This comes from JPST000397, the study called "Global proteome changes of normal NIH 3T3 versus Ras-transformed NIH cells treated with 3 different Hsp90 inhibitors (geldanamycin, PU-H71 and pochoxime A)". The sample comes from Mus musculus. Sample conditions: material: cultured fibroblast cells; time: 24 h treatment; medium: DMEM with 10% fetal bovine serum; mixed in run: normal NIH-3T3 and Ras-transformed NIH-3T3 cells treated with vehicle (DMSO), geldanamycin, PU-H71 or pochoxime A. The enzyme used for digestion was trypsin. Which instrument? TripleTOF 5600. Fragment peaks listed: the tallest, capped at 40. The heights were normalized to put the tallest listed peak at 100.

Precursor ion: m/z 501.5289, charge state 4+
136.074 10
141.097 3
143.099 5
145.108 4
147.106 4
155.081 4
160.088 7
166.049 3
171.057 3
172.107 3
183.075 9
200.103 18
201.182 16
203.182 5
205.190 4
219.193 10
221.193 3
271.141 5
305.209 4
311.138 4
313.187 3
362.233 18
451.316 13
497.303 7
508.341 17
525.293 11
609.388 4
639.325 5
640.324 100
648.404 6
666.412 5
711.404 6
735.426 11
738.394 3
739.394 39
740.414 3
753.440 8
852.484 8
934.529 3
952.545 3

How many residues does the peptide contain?
Length: 14 residues.

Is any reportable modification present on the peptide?
Yes. Modification entry: an iTRAQ 8-plex tag on the N-terminus and an iTRAQ 8-plex tag on K14.

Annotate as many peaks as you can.
y1 +K[iTRAQ8plex] (451.316) | y2 +G (508.341) | y3 +T (609.388) | y4 +G (666.412) | y5 +S (753.440) | y7 +AQ (952.545) | b1 +[iTRAQ8plex]-G (362.233) | b2 +Y (525.293) | b3 +D (640.324) | b4 +V (739.394) | b5 +I (852.484) | y4-H2O (648.404) | y5-H2O (735.426) | y7-H2O (934.529) | a2 (497.303) | a4 (711.404) | internal AQ-CO (172.107) | internal AQ (200.103) | internal AQA (271.141) | internal IAQ (313.187) | imm(Y) (136.074)

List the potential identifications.
[iTRAQ8plex]-GYDVIAQAQSGTGK[iTRAQ8plex]
P(correct): 0.99

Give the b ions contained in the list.
b1, b2, b3, b4 and b5.

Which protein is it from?
Eukaryotic initiation factor 4A-I (Eif4a1, P60843), residues 69 to 82 (shared; other genes: 1).